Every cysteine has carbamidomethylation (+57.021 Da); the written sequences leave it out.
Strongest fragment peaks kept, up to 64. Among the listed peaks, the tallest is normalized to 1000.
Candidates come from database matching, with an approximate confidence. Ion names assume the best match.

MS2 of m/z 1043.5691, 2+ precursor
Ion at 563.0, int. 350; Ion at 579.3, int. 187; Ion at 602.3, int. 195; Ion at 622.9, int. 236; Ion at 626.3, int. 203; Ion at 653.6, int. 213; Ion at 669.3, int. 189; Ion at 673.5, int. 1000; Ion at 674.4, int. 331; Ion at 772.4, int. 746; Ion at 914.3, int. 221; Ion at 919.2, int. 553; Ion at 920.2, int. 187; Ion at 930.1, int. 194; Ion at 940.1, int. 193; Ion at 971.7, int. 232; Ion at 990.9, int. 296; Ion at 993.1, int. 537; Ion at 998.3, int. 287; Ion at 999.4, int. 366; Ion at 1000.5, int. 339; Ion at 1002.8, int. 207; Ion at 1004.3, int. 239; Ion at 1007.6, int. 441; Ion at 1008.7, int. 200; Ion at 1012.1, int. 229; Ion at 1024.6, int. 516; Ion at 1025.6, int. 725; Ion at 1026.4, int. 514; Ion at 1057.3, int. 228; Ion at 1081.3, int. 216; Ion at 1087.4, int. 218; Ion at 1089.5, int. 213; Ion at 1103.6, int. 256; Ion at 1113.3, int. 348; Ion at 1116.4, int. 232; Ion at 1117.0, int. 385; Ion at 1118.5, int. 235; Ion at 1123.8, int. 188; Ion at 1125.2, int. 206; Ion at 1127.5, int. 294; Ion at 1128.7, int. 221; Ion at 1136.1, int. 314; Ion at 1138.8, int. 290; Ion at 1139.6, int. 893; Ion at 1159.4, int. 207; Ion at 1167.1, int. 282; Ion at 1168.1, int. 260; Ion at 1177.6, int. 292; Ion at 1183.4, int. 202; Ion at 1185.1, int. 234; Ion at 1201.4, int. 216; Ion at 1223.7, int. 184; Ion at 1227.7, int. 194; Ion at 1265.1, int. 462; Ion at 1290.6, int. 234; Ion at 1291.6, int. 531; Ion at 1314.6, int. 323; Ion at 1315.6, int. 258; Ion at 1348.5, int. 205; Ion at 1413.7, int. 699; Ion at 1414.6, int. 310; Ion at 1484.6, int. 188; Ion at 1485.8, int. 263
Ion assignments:
- 602.3: y5
- 673.5: y6
- 772.4: y7
- 999.4: y9
- 1127.5: y10
- 1290.6: y11
- 1087.4: b9
- 1314.6: b11
- 1413.7: b12
- 1484.6: b13
- 674.4: y6 iso1
- 1315.6: b11 iso1
- 1414.6: b12 iso1
ID: LQALQELYQQVVAQADLR
Certainty: good
Not ruled out: none found
Error: +0.9 ppm
Intensity explained: 25%
Cleavages seen: 6 of 17
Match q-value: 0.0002
From protein: Spectrin beta chain (SPTB, A0A3Q2HTV6)
Location: 823-840
Taxon: Equus caballus

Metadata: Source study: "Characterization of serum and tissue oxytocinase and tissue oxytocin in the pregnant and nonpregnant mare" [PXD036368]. This sample is of Equus caballus origin. The proteins were cleaved with trypsin. Instrument: Orbitrap Fusion. Fragment m/z values are accurate only to about 0.5.